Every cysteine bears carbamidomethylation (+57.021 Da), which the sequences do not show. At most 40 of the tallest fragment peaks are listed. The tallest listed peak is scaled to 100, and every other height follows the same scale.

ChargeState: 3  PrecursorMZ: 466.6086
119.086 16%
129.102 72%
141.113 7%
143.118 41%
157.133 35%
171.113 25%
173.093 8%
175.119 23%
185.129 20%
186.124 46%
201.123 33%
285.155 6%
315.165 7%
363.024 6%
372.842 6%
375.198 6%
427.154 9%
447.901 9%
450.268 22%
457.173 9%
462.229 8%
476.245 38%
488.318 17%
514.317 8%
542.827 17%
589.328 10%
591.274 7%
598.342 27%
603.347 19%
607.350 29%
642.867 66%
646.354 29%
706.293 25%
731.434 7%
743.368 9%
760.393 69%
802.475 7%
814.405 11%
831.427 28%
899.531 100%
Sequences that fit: {"IAEGKPAKDVLTR": "99%"}
Theoretical neutral mass: 1396.8038 Da | Error: +0.1 ppm | Matched intensity: 48% | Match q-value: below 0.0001 | From protein: Alkaline phosphatase 4 (BATR1942_02305, A0ABM5LUH3) | Residues: 361-373 | Taxon: Bacillus atrophaeus | Residues whose order the peaks leave open: V10-T12
Ion assignments:
- y1, 175.119
- y4, 488.318
- y5, 603.347
- y6, 731.434
- y7, 802.475
- y8, 899.531
- y8++, 450.268
- y9++, 514.317
- y10++, 542.827
- y11++, 607.350
- y12++, 642.867
- b2, 185.129
- y3-H2O++, 186.124
- y11-H2O++, 598.342
- a2, 157.133
- int. EGK, 315.165
Looks chimeric with: VANGLTAER (2+, m/z 465.75): b2 171.113, b3 285.155, y3 375.198, y4 476.245, y5 589.328, y6 646.354, y7 760.393, y8 831.427

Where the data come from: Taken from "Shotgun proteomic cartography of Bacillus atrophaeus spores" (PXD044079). The sample was taken from Bacillus atrophaeus ATCC 9372. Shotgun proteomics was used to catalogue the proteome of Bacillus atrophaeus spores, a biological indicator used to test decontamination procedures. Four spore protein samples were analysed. The sample: strain: ATCC 9372; material: spores; extract: SDS-PAGE single band, trypsin digest. The proteins had been digested by trypsin. MS instrument: Q Exactive HF.